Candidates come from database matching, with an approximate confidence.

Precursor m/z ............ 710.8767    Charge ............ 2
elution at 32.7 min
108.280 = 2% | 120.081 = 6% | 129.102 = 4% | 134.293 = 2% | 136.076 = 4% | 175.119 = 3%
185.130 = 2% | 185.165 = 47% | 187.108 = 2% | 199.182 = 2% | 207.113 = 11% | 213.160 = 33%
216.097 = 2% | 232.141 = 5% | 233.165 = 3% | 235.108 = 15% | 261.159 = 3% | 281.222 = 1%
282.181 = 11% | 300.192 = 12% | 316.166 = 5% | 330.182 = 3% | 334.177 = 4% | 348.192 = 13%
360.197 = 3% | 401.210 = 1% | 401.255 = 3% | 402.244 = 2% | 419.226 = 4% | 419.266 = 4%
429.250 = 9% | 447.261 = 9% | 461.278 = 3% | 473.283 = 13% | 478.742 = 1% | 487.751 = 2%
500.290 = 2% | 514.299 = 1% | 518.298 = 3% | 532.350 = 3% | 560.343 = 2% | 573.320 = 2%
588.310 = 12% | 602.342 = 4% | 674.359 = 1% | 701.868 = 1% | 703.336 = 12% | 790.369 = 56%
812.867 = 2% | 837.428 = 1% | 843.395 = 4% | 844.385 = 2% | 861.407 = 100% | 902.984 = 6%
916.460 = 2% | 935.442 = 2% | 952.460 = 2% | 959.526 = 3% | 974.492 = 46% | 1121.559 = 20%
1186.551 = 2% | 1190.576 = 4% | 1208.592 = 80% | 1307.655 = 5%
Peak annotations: y1 = 175.119, y2 = 232.141, y3 = 360.197, y4 = 473.283, y5 = 588.310, y6 = 703.336, y7 = 790.369, y8 = 861.407, y9 = 974.492, y9(2+) = 487.751, y10 = 1121.559, y11 = 1208.592, y12 = 1307.655, b2 = 213.160, b3 = 300.192, b4 = 447.261, b5 = 560.343, y8-H2O = 843.395, y8-NH3 = 844.385, y9-H2O(2+) = 478.742, y11-H2O = 1190.576, b3-H2O = 282.181, b4-H2O = 429.250, a2 = 185.165, a4 = 419.266, a5 = 532.350, precursor-H2O(2+) = 701.868, int LA = 185.130, int VS = 187.108, int SF-CO = 207.113, int FL-CO = 233.165, int SF = 235.108, int FL = 261.159, int VSF-H2O = 316.166, int SFL-H2O = 330.182, int VSF = 334.177, int SFL = 348.192, int SFLA = 419.226, imm F = 120.081
Proposed peptides: {"IVSFLASDDLQGR": "near certain, 99%"}
PTMs: none | Formula: C62H101N17O21 | Precursor mass error: +2.1 ppm | Matched intensity: 91% | Protein: Peptidase M28 (Celly_2073, F0REB9) | Order not fixed by the main ion series: none

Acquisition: The study's record names Cellulophaga lytica and Pseudosulfitobacter pseudonitzschiae. Recorded for this sample: material: cells from agar colonies; medium: RMAR agar (1.2% agar). The digest was prepared with trypsin. Mass spectrometer: Orbitrap Exploris 480. Fragmentation method: HCD.